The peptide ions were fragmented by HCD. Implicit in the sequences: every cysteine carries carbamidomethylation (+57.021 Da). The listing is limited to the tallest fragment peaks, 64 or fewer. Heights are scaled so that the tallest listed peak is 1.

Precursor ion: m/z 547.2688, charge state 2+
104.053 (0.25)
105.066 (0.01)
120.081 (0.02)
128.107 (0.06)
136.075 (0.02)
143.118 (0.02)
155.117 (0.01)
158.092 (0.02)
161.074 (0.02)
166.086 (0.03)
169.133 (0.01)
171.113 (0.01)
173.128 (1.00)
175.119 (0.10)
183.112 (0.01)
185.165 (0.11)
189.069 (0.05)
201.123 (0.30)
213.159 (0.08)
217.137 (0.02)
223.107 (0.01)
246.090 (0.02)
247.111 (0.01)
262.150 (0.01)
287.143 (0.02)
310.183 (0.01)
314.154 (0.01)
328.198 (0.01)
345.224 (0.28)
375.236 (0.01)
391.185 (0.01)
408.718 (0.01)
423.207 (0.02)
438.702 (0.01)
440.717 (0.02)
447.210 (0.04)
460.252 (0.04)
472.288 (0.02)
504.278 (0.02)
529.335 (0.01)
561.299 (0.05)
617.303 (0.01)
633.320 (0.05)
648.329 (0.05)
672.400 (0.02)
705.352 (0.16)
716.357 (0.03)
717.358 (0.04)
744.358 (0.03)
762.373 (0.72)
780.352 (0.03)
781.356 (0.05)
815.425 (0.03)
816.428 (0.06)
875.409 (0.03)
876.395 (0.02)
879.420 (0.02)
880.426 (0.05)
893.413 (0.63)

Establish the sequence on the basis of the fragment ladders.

The precursor m/z of 547.2688 at charge 2+ translates to a neutral mass of 1092.523 Da.

y ions: C-terminus first, starting mass water plus a proton (19.018):
y1 175.119: +156.101 = R
y3 345.224: +170.105 = a gap that could be A + V, or G + L/I
y4 460.252: +115.028 = D
y5 561.299: +101.047 = T
y6 648.329: +87.030 = S
y7 705.352: +57.023 = G
y8 762.373: +57.021 = G
y9 893.413: +131.040 = M
How far from the last y ion to MH+? 200.12 = a gap that could be L/I + S, or T + V

Sequence with mass gaps: <200.12>MGGSTD<170.105>R.

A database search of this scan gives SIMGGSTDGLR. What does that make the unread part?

- SI: calculated 200.116, observed 200.12
- GL: calculated 170.106, observed 170.105
Total: 1092.523 Da calculated, 1092.523 Da from the precursor.

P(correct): 0.99
Peak identities:
175.119,y1
345.224,y3
460.252,y4
561.299,y5
648.329,y6
705.352,y7
762.373,y8
893.413,y9
447.210,y9++
201.123,b2
158.092,y1-NH3
328.198,y3-NH3
744.358,y8-H2O
875.409,y9-H2O
438.702,y9-NH3++
183.112,b2-H2O
314.154,b3-H2O
173.128,a2
143.118,internal-GL-CO
161.074,internal-MG-CO
171.113,internal-GL
189.069,internal-MG
246.090,internal-MGG
104.053,imm. M